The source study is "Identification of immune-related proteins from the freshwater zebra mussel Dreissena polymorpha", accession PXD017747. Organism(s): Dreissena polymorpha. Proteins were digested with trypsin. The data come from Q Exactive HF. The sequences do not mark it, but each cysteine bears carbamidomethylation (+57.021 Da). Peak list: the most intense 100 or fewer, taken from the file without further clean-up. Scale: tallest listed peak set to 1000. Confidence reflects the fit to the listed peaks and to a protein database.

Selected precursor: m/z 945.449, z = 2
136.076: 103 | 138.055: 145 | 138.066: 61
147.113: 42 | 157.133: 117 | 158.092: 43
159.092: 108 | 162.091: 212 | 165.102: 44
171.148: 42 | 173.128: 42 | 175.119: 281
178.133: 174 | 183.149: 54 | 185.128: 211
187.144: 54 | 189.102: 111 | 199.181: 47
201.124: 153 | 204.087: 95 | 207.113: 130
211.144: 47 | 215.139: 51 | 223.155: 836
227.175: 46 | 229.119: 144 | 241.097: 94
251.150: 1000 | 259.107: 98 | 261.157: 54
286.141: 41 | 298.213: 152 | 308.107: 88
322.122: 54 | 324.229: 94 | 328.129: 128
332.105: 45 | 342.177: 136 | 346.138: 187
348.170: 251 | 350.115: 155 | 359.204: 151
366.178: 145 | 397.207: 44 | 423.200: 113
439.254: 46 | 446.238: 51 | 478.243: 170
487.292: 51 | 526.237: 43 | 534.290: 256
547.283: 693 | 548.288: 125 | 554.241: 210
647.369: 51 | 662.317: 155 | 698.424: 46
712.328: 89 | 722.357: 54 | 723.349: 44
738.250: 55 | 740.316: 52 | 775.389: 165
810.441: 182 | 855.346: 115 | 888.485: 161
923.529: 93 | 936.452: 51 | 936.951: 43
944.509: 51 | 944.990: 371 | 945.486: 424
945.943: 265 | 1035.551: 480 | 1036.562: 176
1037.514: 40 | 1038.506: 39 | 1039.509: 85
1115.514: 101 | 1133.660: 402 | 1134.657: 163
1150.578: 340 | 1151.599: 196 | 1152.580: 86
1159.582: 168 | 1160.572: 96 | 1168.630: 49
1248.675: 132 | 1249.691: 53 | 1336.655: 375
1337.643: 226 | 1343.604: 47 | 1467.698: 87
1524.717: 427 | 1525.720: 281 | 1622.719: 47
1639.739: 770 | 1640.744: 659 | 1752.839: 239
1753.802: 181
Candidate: HLDGMWDFLIDTSPSR, very strong, 99%
Mods: none | Theoretical neutral mass: 1888.8778 Da | Intensity explained: 57% | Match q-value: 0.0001 | Source protein: Beta-glucuronidase (DPMN_007002, A0A9D4MWH5) | Residues: 45-60 | Precursor neutral mass: 1888.883 Da
Peaks accounted for:
m/z 158.092: y1-NH3
m/z 159.092: imm W
m/z 175.119: y1
m/z 199.181: internal LI-CO
m/z 201.124: internal LD-CO
m/z 223.155: a2
m/z 227.175: internal LI
m/z 229.119: internal LD
m/z 251.150: b2
m/z 286.141: internal LDG
m/z 342.177: y3-NH3
m/z 348.170: b3-H2O
m/z 359.204: y3
m/z 366.178: b3
m/z 423.200: b4
m/z 446.238: y4
m/z 547.283: y5
m/z 548.288: y5 iso1
m/z 554.241: b5
m/z 662.317: y6
m/z 712.328: a6
m/z 740.316: b6
m/z 775.389: y7
m/z 855.346: b7
m/z 888.485: y8
m/z 936.452: prec-H2O++
m/z 936.951: prec-H2O++ iso1
m/z 1035.551: y9
m/z 1036.562: y9 iso1
m/z 1115.514: b9
m/z 1150.578: y10
m/z 1336.655: y11
m/z 1343.604: b11
m/z 1467.698: y12
m/z 1524.717: y13
m/z 1525.720: y13 iso1
m/z 1622.719: y14-NH3
m/z 1639.739: y14
m/z 1640.744: y14 iso1
m/z 1752.839: y15